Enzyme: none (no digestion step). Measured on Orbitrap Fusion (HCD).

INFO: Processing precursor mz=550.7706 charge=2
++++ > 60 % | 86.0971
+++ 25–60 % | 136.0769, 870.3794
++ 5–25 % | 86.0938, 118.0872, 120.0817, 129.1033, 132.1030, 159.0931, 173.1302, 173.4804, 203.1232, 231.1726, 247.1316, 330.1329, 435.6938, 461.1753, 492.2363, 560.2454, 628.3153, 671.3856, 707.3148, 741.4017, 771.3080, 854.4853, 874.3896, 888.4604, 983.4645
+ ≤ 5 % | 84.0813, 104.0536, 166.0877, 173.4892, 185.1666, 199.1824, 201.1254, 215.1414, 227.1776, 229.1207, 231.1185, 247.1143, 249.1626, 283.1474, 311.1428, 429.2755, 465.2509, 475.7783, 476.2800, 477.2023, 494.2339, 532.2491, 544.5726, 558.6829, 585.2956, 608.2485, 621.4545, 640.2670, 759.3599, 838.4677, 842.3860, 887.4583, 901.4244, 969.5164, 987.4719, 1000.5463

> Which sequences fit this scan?
#1 MVDDVFYIV - secure

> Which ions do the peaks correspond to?
| m/z | ion |
|---|---|
| 86.0971 | immonium L/I |
| 104.0536 | immonium M |
| 118.0872 | y1 |
| 120.0817 | immonium F |
| 136.0769 | immonium Y |
| 203.1232 | a2 |
| 231.1185 | b2 |
| 231.1726 | y2 |
| 283.1474 | FY-CO internal |
| 311.1428 | FY internal |
| 330.1329 | VDD internal |
| 461.1753 | b4 |
| 477.2023 | DDVF internal |
| 532.2491 | a5 |
| 560.2454 | b5 |
| 707.3148 | b6 |
| 842.3860 | a7 |
| 870.3794 | b7 |
| 983.4645 | b8 |

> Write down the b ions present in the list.
b2, b4, b5, b6, b7 and b8.